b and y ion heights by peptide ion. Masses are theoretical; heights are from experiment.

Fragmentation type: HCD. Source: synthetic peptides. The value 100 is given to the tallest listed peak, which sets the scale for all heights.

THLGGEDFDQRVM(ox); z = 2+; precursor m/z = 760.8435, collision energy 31
239.114 100 b2
352.198 42 b3
409.219 3 b4
421.223 2 y3
549.281 24 y4
595.283 4 b6
628.786 2 b11²⁺
664.308 4 y5
678.321 9 b12²⁺
710.310 21 b7
811.377 8 y6
926.404 5 y7
972.406 9 b9
1055.446 3 y8
1112.468 7 y9
1169.489 39 y10
1282.573 36 y11

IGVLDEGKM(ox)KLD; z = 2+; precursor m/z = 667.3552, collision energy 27
171.113 12 b2
247.129 12 y2
270.181 47 b3
375.224 6 y3
383.265 8 b4
418.713 1 y7²⁺
476.226 4 y8²⁺
498.292 13 b5
522.259 8 y4
532.768 35 y9²⁺
544.294 44 b10²⁺
582.302 25 y10²⁺
600.836 100 b11²⁺
610.813 39 y11²⁺
627.335 5 b6
650.354 3 y5
707.376 15 y6
812.451 5 b8
836.418 17 y7
951.445 30 y8
959.487 4 b9
1064.529 19 y9
1087.582 7 b10
1163.598 2 y10
1220.619 3 y11

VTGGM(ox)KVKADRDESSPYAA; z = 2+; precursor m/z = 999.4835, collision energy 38
161.092 11 y2
201.123 29 b2
315.166 27 b4
324.155 14 y3
421.208 59 y4
462.202 10 b5
590.297 15 b6
637.830 3 b12²⁺
689.365 16 b7
702.351 3 b13²⁺
789.383 9 b15²⁺
837.909 15 b16²⁺
919.441 9 b17²⁺
954.960 4 b18²⁺
995.443 46 y9
1110.470 29 y10
1181.507 68 y11
1309.602 100 y12
1408.670 60 y13
1536.765 18 y14

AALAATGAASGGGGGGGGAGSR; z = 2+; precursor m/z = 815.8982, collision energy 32
143.081 7 b2
175.119 5 y1
256.166 54 b3
262.151 2 y2
319.172 6 y3
327.203 33 b4
390.210 3 y4
398.240 11 b5
447.231 4 y5
499.287 6 b6
502.729 1 y14²⁺
504.252 4 y6
556.309 12 b7
561.274 6 y7
566.758 1 y16²⁺
617.282 3 y17²⁺
618.295 7 y8
627.346 13 b8
652.801 2 y18²⁺
675.317 10 y9
698.383 5 b9
732.338 16 y10
785.415 2 b10
789.360 26 y11
846.381 70 y12
933.413 100 y13
1004.450 79 y14
1075.488 35 y15
1132.509 84 y16
1233.557 67 y17
1304.594 33 y18
1375.631 11 y19

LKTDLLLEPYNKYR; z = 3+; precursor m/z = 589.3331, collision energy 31
175.119 39 y1
242.186 61 b2
286.176 2 b5²⁺
290.664 2 y4²⁺
338.182 9 y2
342.718 2 b6²⁺
343.234 7 b3
399.260 3 b7²⁺
420.722 87 y6²⁺
458.261 16 b4
466.277 7 y3
485.243 3 y7²⁺
512.308 2 b9²⁺
541.785 8 y8²⁺
571.345 28 b5
580.320 24 y4
598.327 12 y9²⁺
654.869 13 y10²⁺
684.429 34 b6
712.383 17 y11²⁺
743.383 14 y5
762.906 67 y12²⁺
797.513 22 b7
826.954 19 y13²⁺
840.436 100 y6
926.556 7 b8
969.479 39 y7
1082.563 22 y8
1195.647 5 y9

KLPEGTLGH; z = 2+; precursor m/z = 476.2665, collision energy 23
156.077 7 y1
213.098 3 y2
242.186 23 b2
355.677 35 y7²⁺
412.219 7 y8²⁺
484.251 5 y5
613.294 2 y6
710.347 100 y7
739.435 2 b7
796.456 6 b8
823.431 14 y8

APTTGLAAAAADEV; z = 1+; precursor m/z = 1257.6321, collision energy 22
504.230 2 y5
541.298 19 b6
575.267 3 y6
612.335 50 b7
646.304 6 y7
683.372 70 b8
717.341 13 y8
754.409 99 b9
825.446 100 b10
830.425 4 y9
887.447 10 y10
896.484 80 b11
988.495 7 y11
1011.511 73 b12
1089.542 5 y12
1140.553 93 b13
1186.595 4 y13

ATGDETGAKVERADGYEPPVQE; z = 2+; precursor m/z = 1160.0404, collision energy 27
276.119 3 y2
472.240 7 y4
569.293 100 y5
698.336 2 y6
703.289 2 b8
831.384 2 b9
872.929 3 y16²⁺
875.898 6 b17²⁺
918.420 4 y8
923.453 4 y17²⁺
924.424 10 b18²⁺
930.453 3 b10
972.950 4 b19²⁺
987.974 8 y18²⁺
1022.485 25 b20²⁺
1059.495 2 b11
1073.998 5 y20²⁺
1086.514 30 b21²⁺
1389.628 4 y12
1401.661 10 b14
1488.697 3 y13
1616.792 2 y14
1621.745 3 b16
1750.788 22 b17

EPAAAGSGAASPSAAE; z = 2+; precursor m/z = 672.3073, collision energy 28
148.060 43 y1
219.098 70 y2
227.103 2 b2
290.135 11 y3
298.140 2 b3
369.177 5 b4
377.167 4 y4
440.214 8 b5
474.219 100 y5
497.235 4 b6
561.251 19 y6
584.267 6 b7
632.289 2 y7
641.289 5 b8
703.326 1 y8
712.326 18 b9
760.347 1 y9
783.363 41 b10
870.395 82 b11
904.401 2 y11
1054.480 8 b13
1125.517 16 b14
1196.554 4 b15

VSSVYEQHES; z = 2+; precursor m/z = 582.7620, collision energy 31
106.050 2 y1
187.108 52 b2
274.140 11 b3
372.151 43 y3
373.208 3 b4
396.662 12 y6²⁺
446.196 3 y7²⁺
500.210 17 y4
530.241 6 b9²⁺
629.253 30 y5
792.316 100 y6
891.384 19 y7
978.416 50 y8
1065.448 36 y9

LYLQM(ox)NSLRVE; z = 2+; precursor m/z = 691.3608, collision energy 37
148.060 59 y1
247.129 11 y2
277.155 100 b2
390.239 10 b3
403.230 28 y3
516.314 23 y4
603.346 29 y5
717.389 57 y6
864.424 37 y7
992.483 24 y8
1105.567 17 y9